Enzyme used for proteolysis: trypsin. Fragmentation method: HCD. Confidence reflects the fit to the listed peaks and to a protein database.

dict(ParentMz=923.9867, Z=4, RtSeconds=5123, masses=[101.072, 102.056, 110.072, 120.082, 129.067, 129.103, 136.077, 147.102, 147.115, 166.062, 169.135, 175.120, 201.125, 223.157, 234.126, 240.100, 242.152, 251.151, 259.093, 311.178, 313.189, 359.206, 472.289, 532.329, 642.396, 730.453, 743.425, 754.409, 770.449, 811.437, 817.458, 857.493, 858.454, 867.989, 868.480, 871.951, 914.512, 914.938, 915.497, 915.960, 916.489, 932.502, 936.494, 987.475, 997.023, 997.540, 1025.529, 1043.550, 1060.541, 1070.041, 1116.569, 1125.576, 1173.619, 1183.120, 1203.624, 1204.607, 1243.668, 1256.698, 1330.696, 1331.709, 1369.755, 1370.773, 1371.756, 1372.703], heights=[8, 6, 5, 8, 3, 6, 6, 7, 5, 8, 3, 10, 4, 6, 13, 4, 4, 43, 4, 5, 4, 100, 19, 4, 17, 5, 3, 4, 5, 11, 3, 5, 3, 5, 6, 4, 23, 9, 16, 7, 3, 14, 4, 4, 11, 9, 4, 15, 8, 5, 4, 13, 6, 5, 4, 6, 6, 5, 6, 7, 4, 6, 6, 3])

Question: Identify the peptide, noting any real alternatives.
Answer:
1. LHPLAGLDKGVEYLDLEEEQLSSLEGSQGLIPSR - almost certain, 99%

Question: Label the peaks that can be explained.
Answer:
  175.120 y1 +R
  359.206 y3 +PS
  472.289 y4 +I
  642.396 y6 +GL
  770.449 y7 +Q
  857.493 y8 +S
  914.512 y9 +G
  1043.550 y10 +E
  1243.668 y12 +SL
  1330.696 y13 +S
  251.151 b2 +LH
  532.329 b5 +PLA
  817.458 b8 +GLD
  811.437 b15^2
  867.989 b16^2 +L
  932.502 b17^2 +E
  997.023 b18^2 +E
  1125.576 b20^2 +EQ
  1173.619 b33^3
  313.189 y6-NH3^2
  1025.529 y10-H2O
  1116.569 b20-H2O^2
  223.157 a2
  129.067 int(AG)
  201.125 int(LS)
  242.152 int(QL)
  259.093 int(EE)
  101.072 immonium Q
  102.056 immonium E
  110.072 immonium H
  136.077 immonium Y
  1331.709 y13 iso1

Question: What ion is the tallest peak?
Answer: It is y3 at m/z 359.206: the last 3 residues (PSR), charge 1+.